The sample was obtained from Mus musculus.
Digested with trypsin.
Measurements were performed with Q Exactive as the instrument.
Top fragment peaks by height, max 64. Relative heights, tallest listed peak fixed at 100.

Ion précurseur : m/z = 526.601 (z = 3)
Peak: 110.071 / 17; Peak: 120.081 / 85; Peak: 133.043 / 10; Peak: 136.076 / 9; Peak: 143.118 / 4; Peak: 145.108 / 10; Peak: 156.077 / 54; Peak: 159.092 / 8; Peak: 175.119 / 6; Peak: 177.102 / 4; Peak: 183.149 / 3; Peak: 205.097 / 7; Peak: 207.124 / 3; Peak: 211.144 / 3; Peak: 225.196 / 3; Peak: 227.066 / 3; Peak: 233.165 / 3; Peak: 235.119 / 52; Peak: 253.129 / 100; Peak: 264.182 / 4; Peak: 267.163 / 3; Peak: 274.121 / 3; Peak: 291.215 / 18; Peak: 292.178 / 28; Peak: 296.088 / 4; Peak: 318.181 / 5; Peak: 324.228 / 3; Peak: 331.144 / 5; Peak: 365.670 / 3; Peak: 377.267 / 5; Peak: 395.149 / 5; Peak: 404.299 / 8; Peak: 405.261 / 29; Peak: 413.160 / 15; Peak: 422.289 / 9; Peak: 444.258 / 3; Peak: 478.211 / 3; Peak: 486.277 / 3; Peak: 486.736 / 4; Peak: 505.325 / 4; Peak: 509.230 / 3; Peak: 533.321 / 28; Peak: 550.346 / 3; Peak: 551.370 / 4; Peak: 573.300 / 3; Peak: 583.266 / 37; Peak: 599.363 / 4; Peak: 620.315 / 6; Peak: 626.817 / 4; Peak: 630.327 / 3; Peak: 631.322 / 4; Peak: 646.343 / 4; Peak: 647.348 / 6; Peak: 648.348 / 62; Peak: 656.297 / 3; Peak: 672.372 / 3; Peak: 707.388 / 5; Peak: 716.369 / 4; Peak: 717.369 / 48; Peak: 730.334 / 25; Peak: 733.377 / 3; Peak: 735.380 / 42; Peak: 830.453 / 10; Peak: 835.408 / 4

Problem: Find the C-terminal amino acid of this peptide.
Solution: Histidine, written H.

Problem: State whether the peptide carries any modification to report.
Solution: Modified: yes (an iTRAQ 4-plex tag on the N-terminus and carbamidomethylation on C10).

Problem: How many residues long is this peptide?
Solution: Number of residues: 12.

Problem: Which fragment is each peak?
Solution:
immonium H 110.071
immonium F 120.081
immonium C(cam) 133.043
cleaved tag 145.108
y1 156.077
internal-FG-CO 177.102
internal-FG 205.097
y2-H2O 235.119
y2 253.129
a1 264.182
internal-LC[+57.0215] 274.121
b1 292.178
internal-IFG 318.181
internal-GLC[+57.0215] 331.144
y6++ 365.670
a2 377.267
y3-H2O 395.149
b2 405.261
y3 413.160
internal-FGLC[+57.0215] 478.211
a3 505.325
b3 533.321
y5 583.266
b4-NH3 631.322
b4 648.348
a5 707.388
b5-H2O 717.369
y6 730.334
b5 735.380
b6-H2O 830.453

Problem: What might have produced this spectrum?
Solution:
  [+144.1021]-FIQDSIFGLC[+57.0215]PH [99%]

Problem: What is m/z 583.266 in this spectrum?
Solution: m/z: 583.266 | Ion: y5 | Description: the last 5 residues (GLCPH), charge 1+

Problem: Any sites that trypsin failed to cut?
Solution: No, none.